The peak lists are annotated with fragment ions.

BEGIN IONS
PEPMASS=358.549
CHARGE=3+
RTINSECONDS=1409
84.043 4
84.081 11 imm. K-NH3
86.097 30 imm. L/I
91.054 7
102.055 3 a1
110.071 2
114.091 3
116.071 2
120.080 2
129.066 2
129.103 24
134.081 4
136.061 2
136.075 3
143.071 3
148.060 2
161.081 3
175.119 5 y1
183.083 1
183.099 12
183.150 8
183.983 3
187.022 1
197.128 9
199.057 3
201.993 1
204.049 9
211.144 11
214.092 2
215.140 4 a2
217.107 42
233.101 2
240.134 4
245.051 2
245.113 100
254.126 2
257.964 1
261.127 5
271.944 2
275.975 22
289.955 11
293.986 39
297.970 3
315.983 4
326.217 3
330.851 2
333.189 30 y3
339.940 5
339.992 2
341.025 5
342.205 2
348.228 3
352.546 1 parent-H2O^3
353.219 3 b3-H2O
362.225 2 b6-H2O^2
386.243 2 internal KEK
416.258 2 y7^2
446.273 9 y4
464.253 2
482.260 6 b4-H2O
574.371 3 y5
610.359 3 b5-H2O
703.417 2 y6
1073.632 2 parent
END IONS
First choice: EIKEKIGTR
Posterior probability: 0.99
Modifications: none; Calculated monoisotopic mass: 1072.6241 Da; Explained intensity: 24%; Backbone bonds with an ion: 6 of 8; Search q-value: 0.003; Protein's organism: Homo sapiens; Neutral mass: 1072.625 Da; Order not shown by the fragments: E1-I2, G7-T8

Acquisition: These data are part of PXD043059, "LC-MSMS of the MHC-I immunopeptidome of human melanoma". The sample was obtained from Homo sapiens. Sample details: extract: MHC class I immunoprecipitated peptides. Note that the peptides were measured with no protease digestion. Analysis was carried out on orbitrap.